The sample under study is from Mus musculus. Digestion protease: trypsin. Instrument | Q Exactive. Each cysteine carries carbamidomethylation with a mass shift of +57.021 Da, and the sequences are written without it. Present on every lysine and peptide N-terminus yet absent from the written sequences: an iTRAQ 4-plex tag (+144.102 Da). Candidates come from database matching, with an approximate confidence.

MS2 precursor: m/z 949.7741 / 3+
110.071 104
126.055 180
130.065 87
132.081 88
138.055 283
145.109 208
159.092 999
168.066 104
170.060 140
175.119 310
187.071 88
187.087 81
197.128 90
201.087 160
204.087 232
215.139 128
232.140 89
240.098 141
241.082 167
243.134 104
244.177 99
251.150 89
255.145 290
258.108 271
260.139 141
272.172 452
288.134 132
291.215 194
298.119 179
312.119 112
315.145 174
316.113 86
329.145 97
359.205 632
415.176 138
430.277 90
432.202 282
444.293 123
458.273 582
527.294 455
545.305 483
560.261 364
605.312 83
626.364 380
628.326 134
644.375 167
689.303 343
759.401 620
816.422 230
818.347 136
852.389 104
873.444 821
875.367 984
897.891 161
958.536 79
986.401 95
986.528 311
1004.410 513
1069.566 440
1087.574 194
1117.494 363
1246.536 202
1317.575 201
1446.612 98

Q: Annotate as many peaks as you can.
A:
m/z 175.119: y1 +R
m/z 272.172: y2 +P
m/z 432.202: y3 +C
m/z 560.261: y4 +Q
m/z 689.303: y5 +E
m/z 818.347: y6 +E
m/z 875.367: y7 +G
m/z 1004.410: y8 +E
m/z 1117.494: y9 +L
m/z 1246.536: y10 +E
m/z 1317.575: y11 +A
m/z 1446.612: y12 +E
m/z 244.177: b1 +V
m/z 359.205: b2 +D
m/z 458.273: b3 +V
m/z 545.305: b4 +S
m/z 644.375: b5 +V
m/z 759.401: b6 +D
m/z 816.422: b7 +G
m/z 873.444: b8 +G
m/z 986.528: b9 +L
m/z 1087.574: b10 +T
m/z 255.145: y2-NH3
m/z 415.176: y3-NH3
m/z 986.401: y8-H2O
m/z 527.294: b4-H2O
m/z 626.364: b5-H2O
m/z 1069.566: b10-H2O
m/z 430.277: a3
m/z 958.536: a9
m/z 187.071: int(EG)
m/z 197.128: int(LT-H2O)
m/z 201.087: int(EA)
m/z 215.139: int(LT)
m/z 240.098: int(QE-H2O)
m/z 243.134: int(EL)
m/z 258.108: int(QE)
m/z 260.139: int(TW-CO)
m/z 288.134: int(TW)
m/z 315.145: int(WQ)
m/z 316.113: int(EGE)
m/z 329.145: int(QEA)
m/z 159.092: imm W
m/z 145.109: tag ion

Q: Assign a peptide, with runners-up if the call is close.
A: VDVSVDGGLTWQEAELEGEEQCPR
Chance of being right: 99%

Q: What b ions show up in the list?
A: b1, b2, b3, b4, b5, b6, b7, b8, b9 and b10.